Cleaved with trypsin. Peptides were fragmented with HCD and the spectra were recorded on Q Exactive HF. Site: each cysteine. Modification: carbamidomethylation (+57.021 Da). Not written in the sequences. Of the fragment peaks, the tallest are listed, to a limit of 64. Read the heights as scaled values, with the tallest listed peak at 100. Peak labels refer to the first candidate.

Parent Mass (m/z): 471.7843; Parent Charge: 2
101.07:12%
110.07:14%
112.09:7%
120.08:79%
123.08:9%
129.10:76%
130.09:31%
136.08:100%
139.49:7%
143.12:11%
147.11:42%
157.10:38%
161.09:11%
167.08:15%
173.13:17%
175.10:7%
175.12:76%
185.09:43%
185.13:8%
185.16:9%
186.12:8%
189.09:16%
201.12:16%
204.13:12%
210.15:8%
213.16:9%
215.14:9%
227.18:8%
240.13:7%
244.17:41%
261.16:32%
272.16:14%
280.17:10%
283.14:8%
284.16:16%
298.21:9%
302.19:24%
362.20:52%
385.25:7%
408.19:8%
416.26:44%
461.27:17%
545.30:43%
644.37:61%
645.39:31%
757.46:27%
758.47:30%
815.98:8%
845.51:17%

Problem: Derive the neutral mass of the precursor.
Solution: Multiplying (m/z − 1.00728) by 2 gives a neutral mass of 941.554 Da.

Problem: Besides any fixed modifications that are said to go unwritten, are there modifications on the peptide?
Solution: No modifications to list.

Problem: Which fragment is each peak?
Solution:
147.11  y1
204.13  y2
261.16  y3
362.20  y4
461.27  y5
645.39  y7
758.47  y8
845.51  y9
185.09  b2
129.10  y1-18
130.09  y1-17
186.12  y2-18
167.08  b2-18
280.17  b3-18
157.10  a2
272.16  internal SIA
298.21  internal IAL

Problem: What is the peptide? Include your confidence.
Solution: PSIALVTGGK - high, 99%

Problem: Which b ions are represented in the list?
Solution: b2.

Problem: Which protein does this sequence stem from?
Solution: NAD(P)-binding protein (PTTT1_LOCUS8680, A0A8J9SQ72), residues 18 to 27.

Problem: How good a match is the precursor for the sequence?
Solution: m/z calculated: 471.7846. Resulting error: -0.6 ppm.